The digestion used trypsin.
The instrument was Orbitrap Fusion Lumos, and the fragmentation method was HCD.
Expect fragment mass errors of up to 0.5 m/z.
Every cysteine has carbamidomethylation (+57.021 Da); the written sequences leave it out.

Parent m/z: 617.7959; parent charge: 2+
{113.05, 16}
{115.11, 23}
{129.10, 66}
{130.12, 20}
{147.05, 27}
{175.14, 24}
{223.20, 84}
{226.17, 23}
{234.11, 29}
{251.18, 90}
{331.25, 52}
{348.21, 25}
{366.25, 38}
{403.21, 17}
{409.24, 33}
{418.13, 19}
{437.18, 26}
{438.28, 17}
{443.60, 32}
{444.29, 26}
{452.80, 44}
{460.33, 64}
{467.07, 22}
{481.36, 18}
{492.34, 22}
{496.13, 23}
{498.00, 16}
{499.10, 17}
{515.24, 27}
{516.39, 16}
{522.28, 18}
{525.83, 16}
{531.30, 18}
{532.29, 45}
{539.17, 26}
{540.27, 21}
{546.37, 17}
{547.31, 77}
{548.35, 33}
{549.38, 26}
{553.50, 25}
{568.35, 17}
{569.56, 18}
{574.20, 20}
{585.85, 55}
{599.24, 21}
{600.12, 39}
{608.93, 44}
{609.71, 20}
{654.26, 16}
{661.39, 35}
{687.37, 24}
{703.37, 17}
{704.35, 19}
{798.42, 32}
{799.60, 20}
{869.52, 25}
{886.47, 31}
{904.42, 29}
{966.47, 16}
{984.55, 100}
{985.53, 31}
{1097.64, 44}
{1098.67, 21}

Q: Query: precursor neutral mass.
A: Subtract 1.00728 from the m/z and multiply the result by 2: 1233.577 Da.

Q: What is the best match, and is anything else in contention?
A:
#1 HLDAHEGGSPSK (confidence 99%)

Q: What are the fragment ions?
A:
* 129.10 = y1-H2O
* 147.05 = y1
* 223.20 = a2
* 234.11 = y2
* 251.18 = b2
* 331.25 = y3
* 348.21 = b3-H2O
* 366.25 = b3
* 409.24 = a4 or b8++
* 418.13 = y4
* 437.18 = b4
* 452.80 = b9++
* 532.29 = y6
* 546.37 = a5
* 574.20 = b5
* 608.93 = p-H2O++
* 661.39 = y7
* 703.37 = b6
* 798.42 = y8
* 799.60 = y8 iso1
* 869.52 = y9
* 886.47 = b9-H2O
* 904.42 = b9
* 966.47 = y10-H2O
* 984.55 = y10
* 985.53 = y10 iso1
* 1097.64 = y11
* 1098.67 = y11 iso1